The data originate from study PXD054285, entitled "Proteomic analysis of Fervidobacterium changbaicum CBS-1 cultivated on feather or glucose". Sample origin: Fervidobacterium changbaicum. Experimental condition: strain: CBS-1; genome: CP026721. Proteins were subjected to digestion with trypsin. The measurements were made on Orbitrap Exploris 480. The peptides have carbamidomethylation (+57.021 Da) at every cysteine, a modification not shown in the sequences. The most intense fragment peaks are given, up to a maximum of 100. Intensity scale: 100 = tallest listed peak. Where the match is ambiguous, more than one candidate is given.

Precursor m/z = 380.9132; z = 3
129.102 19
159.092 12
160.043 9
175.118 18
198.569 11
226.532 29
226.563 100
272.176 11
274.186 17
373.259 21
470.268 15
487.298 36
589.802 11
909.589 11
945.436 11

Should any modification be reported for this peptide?
Negative.

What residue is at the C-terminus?
The residue is arginine (R).

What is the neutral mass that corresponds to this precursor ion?
Neutral mass = 3 × (m/z − 1.00728) = 1139.718 Da.

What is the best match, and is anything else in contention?
KIIWLNVVR
Reliability: 99%

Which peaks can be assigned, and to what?
487.30  y4
373.26  y3
175.12  y1
274.19  y2
470.27  y4-NH3
159.09  imm. W

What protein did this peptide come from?
Ig-like domain (Group 3) (CBS1_04245, A0ABX5QRR5), residues 317 to 325.

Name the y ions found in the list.
y1, y2, y3 and y4.

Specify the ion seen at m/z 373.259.
It is y3 at m/z 373.259: the last 3 residues (VVR), charge 1+.